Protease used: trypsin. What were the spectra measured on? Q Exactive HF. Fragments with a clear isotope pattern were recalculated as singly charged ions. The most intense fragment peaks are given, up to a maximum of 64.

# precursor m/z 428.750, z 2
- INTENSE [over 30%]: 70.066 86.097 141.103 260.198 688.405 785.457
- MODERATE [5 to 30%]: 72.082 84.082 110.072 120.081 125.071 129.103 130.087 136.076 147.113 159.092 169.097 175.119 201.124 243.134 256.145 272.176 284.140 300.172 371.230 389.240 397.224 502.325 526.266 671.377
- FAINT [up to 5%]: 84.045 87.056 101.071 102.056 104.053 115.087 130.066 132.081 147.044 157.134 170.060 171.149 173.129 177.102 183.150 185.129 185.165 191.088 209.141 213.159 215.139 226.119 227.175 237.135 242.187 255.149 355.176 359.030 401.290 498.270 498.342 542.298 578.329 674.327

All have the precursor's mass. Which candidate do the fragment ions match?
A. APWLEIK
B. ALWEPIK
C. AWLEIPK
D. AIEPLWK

(A)
Matching the b and y ions to the spectrum gives 8 for A, 4 for B, 2 for C and 3 for D.

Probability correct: 99%
Fragment annotation: {"70.066": "imm. P", "84.045": "imm. E-H2O", "84.082": "imm. K-NH3", "86.097": "imm. L/I", "102.056": "imm. E", "129.103": "y1-H2O", "130.087": "y1-NH3", "141.103": "a2", "147.113": "y1", "159.092": "imm. W", "169.097": "b2", "215.139": "internal-LE-CO", "242.187": "y2-H2O", "243.134": "internal-LE", "256.145": "internal-PW-CO", "260.198": "y2", "272.176": "internal-WL-CO", "284.140": "internal-PW", "300.172": "internal-WL", "355.176": "b3", "371.230": "y3-H2O", "389.240": "y3", "397.224": "internal-PWL", "502.325": "y4", "526.266": "internal-PWLE", "542.298": "internal-WLEI", "671.377": "y5-NH3", "688.405": "y5", "785.457": "y6"}